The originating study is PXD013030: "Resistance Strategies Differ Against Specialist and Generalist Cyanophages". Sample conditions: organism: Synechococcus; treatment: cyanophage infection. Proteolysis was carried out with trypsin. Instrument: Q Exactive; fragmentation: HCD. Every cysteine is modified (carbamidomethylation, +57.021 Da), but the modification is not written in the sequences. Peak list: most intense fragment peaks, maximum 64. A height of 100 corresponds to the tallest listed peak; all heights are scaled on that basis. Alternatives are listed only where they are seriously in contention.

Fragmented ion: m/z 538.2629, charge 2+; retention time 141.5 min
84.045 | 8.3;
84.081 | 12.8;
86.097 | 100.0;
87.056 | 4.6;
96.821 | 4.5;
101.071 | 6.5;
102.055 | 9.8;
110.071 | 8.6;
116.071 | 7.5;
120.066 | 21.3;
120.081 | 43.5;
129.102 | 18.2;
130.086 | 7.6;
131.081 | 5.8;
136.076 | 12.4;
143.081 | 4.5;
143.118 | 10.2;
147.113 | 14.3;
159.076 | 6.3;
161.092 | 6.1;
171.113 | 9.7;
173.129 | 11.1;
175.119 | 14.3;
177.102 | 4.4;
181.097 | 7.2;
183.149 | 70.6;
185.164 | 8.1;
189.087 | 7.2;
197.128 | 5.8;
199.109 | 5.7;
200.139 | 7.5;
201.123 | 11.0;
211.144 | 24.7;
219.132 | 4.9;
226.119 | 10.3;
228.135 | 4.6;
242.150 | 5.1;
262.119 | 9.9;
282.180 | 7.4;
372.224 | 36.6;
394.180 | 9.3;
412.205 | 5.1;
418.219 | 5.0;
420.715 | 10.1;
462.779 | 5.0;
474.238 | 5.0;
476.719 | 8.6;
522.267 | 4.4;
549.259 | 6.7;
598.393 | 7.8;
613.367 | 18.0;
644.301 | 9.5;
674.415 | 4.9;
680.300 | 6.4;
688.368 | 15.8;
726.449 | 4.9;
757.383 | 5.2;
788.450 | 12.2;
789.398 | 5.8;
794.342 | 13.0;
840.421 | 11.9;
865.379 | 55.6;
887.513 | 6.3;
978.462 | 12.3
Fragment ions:
86.097 imm. L/I
87.056 imm. N
175.119 y_1
183.149 a_2
211.144 b_2
282.180 b_3
418.219 y_3
549.259 y_4
680.300 y_5
794.342 y_6
865.379 y_7
978.462 y_8
Call: PIANMMGWR
Est. probability: 0.99
Modifications: none
Matched intensity: 39%
Backbone bonds with an ion: 7 of 8
Observed mass: 1074.511 Da
Cleavage: one end was not made by the enzyme
Order not shown by the fragments: G7-W8